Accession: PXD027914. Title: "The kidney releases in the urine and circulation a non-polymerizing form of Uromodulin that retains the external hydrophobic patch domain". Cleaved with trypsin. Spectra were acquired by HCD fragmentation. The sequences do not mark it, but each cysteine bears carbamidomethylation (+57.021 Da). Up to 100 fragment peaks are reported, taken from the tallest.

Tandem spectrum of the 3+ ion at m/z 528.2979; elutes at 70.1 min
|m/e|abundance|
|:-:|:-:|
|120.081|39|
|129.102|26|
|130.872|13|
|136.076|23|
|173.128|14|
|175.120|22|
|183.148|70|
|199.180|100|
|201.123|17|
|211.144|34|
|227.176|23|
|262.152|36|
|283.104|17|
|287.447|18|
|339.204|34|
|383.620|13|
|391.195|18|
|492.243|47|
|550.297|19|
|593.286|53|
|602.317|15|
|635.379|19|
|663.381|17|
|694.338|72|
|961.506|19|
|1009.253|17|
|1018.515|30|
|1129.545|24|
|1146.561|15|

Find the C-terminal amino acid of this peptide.
Arginine, written R.

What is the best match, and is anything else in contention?
IIPLQGPGLTTTESR 0.99

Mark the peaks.
175.12 [y1]; 183.15 [IP-CO internal]; 199.18 [a2]; 211.14 [IP internal]; 227.18 [b2]; 262.15 [y2]; 339.20 [PLQ internal]; 391.20 [y3]; 492.24 [y4]; 550.30 [PLQGPG internal]; 593.29 [y5]; 694.34 [y6]; 961.51 [y9]; 1018.52 [y10]; 1129.55 [y11-NH3]

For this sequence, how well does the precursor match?
Using the theoretical m/z of 528.2982, one obtains an error of -0.5 ppm.